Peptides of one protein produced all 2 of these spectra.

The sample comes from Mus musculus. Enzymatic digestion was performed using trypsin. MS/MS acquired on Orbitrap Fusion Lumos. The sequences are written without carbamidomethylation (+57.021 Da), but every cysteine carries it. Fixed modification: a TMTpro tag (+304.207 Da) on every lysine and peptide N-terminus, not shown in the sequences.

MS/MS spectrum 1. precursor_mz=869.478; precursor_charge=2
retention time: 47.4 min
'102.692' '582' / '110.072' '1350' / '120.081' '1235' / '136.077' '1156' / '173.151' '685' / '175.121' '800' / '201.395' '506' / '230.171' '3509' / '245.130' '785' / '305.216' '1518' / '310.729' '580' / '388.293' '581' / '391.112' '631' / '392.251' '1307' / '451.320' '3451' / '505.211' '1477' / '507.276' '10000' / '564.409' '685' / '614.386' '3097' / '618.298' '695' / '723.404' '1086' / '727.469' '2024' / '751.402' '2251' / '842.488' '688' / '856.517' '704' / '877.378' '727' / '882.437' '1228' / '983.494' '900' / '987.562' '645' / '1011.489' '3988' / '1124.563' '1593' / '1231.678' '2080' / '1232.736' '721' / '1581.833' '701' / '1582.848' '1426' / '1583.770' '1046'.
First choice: SDPFMEIYK [99%]
Ion assignments: 120.081: F immonium, 136.077: Y immonium, 245.130: int PF, 305.216: intact tag, 392.251: b1, 451.320: y1, 505.211: int PFME, 507.276: b2, 614.386: y2, 618.298: int PFMEI, 723.404: a4, 727.469: y3, 751.402: b4, 856.517: y4, 882.437: b5, 983.494: a6, 987.562: y5, 1011.489: b6, 1124.563: b7, 1231.678: y7

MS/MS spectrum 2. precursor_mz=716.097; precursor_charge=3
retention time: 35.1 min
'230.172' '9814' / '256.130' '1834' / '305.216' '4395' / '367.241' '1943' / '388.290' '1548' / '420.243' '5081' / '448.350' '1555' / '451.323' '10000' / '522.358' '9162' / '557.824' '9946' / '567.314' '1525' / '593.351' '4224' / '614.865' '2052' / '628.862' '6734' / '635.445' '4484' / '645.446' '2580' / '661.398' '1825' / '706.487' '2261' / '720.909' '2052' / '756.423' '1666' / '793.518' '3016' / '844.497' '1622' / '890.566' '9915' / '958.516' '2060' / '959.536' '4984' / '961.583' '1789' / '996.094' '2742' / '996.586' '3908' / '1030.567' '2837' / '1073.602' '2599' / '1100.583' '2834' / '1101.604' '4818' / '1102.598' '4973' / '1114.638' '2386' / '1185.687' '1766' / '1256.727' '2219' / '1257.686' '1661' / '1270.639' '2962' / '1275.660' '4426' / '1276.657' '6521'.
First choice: DFKDAAPSALAK [99%]
Ion assignments: 256.130: int APS, 305.216: intact tag, 420.243: b1, 451.323: y1, 522.358: y2, 557.824: b4++, 567.314: b2, 593.351: b5++, 628.862: b6++, 635.445: y3, 706.487: y4, 720.909: b8++, 756.423: b9++, 793.518: y5, 890.566: y6, 961.583: y7, 1114.638: b4, 1185.687: b5, 1256.727: b6

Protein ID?
Copine-6 (Cpne6, Q9Z140).

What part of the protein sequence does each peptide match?
SDPFMEIYK (172-180), DFKDAAPSALAK (509-520).

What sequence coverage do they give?
4% (21 of 557 residues).